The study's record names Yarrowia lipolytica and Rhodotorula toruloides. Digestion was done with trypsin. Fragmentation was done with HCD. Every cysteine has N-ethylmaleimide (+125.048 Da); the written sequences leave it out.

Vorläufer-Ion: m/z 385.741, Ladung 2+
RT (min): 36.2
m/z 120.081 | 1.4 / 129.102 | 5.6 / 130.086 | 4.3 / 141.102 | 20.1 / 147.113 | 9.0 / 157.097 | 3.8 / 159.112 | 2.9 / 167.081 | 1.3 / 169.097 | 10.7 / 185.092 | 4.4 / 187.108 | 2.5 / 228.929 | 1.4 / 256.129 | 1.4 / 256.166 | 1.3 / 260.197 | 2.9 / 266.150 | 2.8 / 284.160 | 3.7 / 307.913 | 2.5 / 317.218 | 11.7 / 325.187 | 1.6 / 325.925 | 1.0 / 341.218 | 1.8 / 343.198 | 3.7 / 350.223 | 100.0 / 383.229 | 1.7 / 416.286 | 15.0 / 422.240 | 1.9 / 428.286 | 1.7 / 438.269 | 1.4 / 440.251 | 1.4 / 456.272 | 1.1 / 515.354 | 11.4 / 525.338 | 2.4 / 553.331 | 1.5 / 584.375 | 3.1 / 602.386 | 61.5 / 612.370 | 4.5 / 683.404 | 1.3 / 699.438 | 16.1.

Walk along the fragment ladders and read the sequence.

The neutral mass calculated from the precursor m/z 385.741 and charge 2+ is 769.467 Da.

y-ion series, C-terminus onward, starting at 19.018 (water plus a proton):
y1 147.113: +128.095 = K
y2 260.197: +113.084 = L/I
y3 317.218: +57.021 = G
y4 416.286: +99.068 = V
y5 515.354: +99.068 = V
y6 602.386: +87.032 = S
y7 699.438: +97.052 = P
Remaining mass between the last y ion and MH+: 71.04 = A

b ladder, starting at 1.007 for a proton, read from the N-terminus:
b2 169.097: +168.090 = tentatively A + P, order unknown
b3 256.129: +87.032 = S

We match the spectrum to APSVVGLK, calculated mass 769.470 Da. The ladders do not distinguish L from I.

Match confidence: confident
Annotated peaks:
y1-H2O: 129.102
y1-NH3: 130.086
a2: 141.102
y1: 147.113
int(VG): 157.097
int(SV-CO): 159.112
int(PS-H2O): 167.081
b2: 169.097
int(PS): 185.092
int(SV): 187.108
b3: 256.129
int(VVG): 256.166
y2: 260.197
int(PSV-H2O): 266.150
int(PSV): 284.160
y3: 317.218
y7-H2O++: 341.218
int(SVVG): 343.198
y7++: 350.223
int(PSVV): 383.229
y4: 416.286
int(PSVVG): 440.251
y5: 515.354
int(PSVVGL): 553.331
y6-H2O: 584.375
y6: 602.386
y7: 699.438